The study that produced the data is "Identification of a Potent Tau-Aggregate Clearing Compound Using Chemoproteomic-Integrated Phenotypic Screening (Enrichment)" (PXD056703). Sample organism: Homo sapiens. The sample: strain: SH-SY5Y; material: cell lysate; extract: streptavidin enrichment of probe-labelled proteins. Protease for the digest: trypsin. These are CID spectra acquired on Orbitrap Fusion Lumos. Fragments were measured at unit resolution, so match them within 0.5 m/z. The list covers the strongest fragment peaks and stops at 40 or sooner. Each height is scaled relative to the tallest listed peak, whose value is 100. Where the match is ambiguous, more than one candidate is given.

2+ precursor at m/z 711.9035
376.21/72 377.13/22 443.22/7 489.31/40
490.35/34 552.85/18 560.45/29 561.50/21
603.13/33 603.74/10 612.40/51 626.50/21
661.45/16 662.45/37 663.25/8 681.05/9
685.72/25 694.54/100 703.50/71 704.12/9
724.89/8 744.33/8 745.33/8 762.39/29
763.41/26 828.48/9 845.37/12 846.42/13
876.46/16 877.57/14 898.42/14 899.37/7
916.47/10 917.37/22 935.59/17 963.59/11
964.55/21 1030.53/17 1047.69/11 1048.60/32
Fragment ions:
| m/z | ion |
|---|---|
| 376.21 | y1 |
| 489.31 | y2 |
| 560.45 | y3 |
| 661.45 | y4 |
| 876.46 | y6 |
| 963.59 | y7 |
| 662.45 | y11 2+ |
| 443.22 | b5-NH3 |
| 845.37 | b9-H2O |
| 846.42 | b9-NH3 |
| 916.47 | b10-H2O |
| 917.37 | b10-NH3 |
| 1030.53 | b11-NH3 |
| 762.39 | y5 or b8 |
| 1047.69 | b11 or y8-NH3 |
| 377.13 | y1 M+1 |
Likeliest peptide: VTTGTSNTTAIK[TMT6plex]
Conf.: 99%
Runners-up: -
Modifications: a TMT 6/10/11-plex tag on K12
Elemental formula: C57[13C]4H108N15[15N]O22
Precursor error: -0.3 ppm
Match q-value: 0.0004
Source protein: Retinoblastoma-binding protein 5 (RBBP5, Q15291)
Protein positions: 191-202
Organism: Homo sapiens
Precursor neutral mass: 1421.792 Da
Order not shown by the fragments: T2-T5, N7-T8